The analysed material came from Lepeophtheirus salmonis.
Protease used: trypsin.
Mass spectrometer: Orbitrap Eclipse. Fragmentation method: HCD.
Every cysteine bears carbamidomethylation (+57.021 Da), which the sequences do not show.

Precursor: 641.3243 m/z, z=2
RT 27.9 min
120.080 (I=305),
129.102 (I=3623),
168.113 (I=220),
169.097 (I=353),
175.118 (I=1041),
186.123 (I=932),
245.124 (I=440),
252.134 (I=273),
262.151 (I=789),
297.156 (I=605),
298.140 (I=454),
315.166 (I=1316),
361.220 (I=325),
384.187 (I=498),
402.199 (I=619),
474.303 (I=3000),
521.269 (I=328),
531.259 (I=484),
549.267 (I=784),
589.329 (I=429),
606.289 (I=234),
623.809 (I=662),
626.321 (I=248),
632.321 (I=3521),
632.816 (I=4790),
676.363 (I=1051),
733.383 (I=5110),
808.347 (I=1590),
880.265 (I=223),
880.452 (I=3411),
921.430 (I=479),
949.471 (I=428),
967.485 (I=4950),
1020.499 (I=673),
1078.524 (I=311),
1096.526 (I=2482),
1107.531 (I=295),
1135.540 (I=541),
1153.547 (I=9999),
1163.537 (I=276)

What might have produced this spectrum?
KGESFGSDLVSR
Estimated confidence: very high, 99%

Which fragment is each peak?
y11+ (1153.547), y7+ (733.383), y9+ (967.485), parent-NH3++ (632.816), parent-H2O++ (632.321), y8+ (880.452), y4+ (474.303), y10+ (1096.526), b8+ (808.347), b3+ (315.166), y6+ (676.363), y1+ (175.118), b2+ (186.123), y2+ (262.151), b5+ (549.267), b10+ (1020.499), b4+ (402.199), b3-H2O+ (297.156), y11-H2O+ (1135.540), b4-H2O+ (384.187), b5-H2O+ (531.259), b9+ (921.430), b3-NH3+ (298.140), y2-NH3+ (245.124), y5+ (589.329), y9-H2O+ (949.471), b2-NH3+ (169.097), a5+ (521.269), y3+ (361.220), y10-H2O+ (1078.524), Imm-F (120.080), b11+ (1107.531), b6+ (606.289), b2-H2O+ (168.113)

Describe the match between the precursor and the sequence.
With a calculated m/z of 641.3253, the error comes to -1.6 ppm.

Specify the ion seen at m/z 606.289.
You are looking at b6+ at m/z 606.289, which corresponds to the first 6 residues (KGESFG), charge 1+.

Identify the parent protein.
Female cement gland peroxidase 2 (A0A649ZUF4), residues 472 to 483; the same sequence is also encoded elsewhere (other genes: 2).

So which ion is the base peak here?
mz=1153.547; ion=y11+; description=the last 11 residues (GESFGSDLVSR), charge 1+